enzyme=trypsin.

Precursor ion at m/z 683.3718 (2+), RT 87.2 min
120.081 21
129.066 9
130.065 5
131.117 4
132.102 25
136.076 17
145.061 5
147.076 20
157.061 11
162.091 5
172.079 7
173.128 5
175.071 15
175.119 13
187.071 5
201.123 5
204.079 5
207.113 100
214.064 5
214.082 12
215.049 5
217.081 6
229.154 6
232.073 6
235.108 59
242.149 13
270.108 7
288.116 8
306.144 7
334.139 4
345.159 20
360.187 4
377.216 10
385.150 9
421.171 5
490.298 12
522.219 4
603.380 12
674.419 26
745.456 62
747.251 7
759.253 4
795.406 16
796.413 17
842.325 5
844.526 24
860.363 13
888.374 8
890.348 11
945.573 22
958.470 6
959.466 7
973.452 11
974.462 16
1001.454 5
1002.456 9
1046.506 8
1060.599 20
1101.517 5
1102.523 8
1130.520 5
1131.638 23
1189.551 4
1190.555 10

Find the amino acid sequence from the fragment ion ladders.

Given a precursor m/z of 683.3718 and a charge of 2+, the neutral mass equals 1364.729 Da.

The y series goes from the C-terminus, and its starting value is water plus a proton (19.018):
y1 175.119: +156.101 = R
y3 377.216: +202.097 = maybe A + M, or C + V, or T + T; order not shown
y4 490.298: +113.082 = L/I
y5 603.380: +113.082 = L/I
y6 674.419: +71.039 = A
y7 745.456: +71.037 = A
y8 844.526: +99.070 = V
y9 945.573: +101.047 = T
y10 1060.599: +115.026 = D
y11 1131.638: +71.039 = A
Gap between the last y ion and the whole peptide (MH+): 234.10 = maybe A + Y, or F + S, or H + P; order not shown

b ions, from the N-terminus, starting at a proton (1.007):
b2 235.108: +234.101 = maybe A + Y, or F + S, or H + P; order not shown
b3 306.144: +71.036 = A
b4 421.171: +115.027 = D
b5 522.219: +101.048 = T

From these steps alone: <234.101>ADTVAALL<202.097>R. Leu and Ile weigh the same, so both are written L.

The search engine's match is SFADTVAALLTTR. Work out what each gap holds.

234.101: SF, 234.100 by calculation
202.097: TT, 202.095 by calculation
Whole peptide: calculated 1364.730 Da, measured 1364.729.

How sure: almost certain
Explained peaks:
175.12	y1
377.22	y3
490.30	y4
603.38	y5
674.42	y6
745.46	y7
844.53	y8
945.57	y9
1060.60	y10
1131.64	y11
235.11	b2
306.14	b3
421.17	b4
522.22	b5
360.19	y3-NH3
207.11	a2
173.13	internal TV-CO
187.07	internal AD
201.12	internal TV
217.08	internal DT
242.15	internal VAA
270.11	internal ADT-H2O
288.12	internal ADT
334.14	internal FAD
120.08	immonium F